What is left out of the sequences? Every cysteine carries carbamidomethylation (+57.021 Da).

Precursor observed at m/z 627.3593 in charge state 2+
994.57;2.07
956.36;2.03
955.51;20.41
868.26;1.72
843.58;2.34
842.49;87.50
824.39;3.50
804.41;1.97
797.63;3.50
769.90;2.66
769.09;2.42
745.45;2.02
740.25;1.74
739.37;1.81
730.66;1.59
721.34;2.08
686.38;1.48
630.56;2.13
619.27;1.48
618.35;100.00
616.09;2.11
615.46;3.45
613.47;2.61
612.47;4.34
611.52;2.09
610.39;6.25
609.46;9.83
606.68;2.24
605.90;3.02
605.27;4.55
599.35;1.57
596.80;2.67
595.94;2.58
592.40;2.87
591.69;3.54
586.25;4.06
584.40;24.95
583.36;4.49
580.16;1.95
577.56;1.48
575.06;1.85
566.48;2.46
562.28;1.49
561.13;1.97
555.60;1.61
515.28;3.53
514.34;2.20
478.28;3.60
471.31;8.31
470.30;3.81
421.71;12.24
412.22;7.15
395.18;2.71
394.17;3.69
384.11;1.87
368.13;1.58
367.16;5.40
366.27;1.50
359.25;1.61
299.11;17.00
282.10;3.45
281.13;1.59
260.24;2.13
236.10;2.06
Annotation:
260.24: y2 +LK
359.25: y3 +V
515.28: y5 +GV
745.45: y7 +DN[Deamidated]
842.49: y8 +P
421.71: y8++
955.51: y9 +L
478.28: y9++
299.11: b3 +QGI
412.22: b4 +L
739.37: b7 +PDN[Deamidated]
994.57: b10 +GVV
824.39: y8-H2O
282.10: b3-NH3
394.17: b4-H2O
721.34: b7-H2O
618.35: precursor-H2O++
843.58: y8 isotope
956.36: y9 isotope
Proposed sequence: QGILPDN[Deamidated]GVVLK
How sure: 99%
Mods: deamidation on N7
Formula: C56H96N14O18
Calculated monoisotopic mass: 1252.7027 Da
Mass error: +1.1 ppm
Cleavages seen: 6 of 11
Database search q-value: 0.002
Organism: Bacillus subtilis
Measured neutral mass: 1252.704 Da
Stretches of unproven order: Q1-I3, D6-N7, G8-V9, L11-K12

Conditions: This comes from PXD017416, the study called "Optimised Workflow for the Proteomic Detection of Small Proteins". This one is from Bacillus subtilis subsp. subtilis str. 168. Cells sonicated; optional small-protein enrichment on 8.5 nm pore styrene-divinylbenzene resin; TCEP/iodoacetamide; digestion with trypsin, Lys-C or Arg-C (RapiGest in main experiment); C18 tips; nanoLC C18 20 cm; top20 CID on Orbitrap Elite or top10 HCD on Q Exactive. Conditions of this sample: strain: 168 trp+; material: cells; extract: Lys-C digest; method: LTQ Orbitrap Elite, CID. Proteins were digested with trypsin. Fragmentation type: CID. Fragment masses are of low resolution, good to about 0.5 m/z.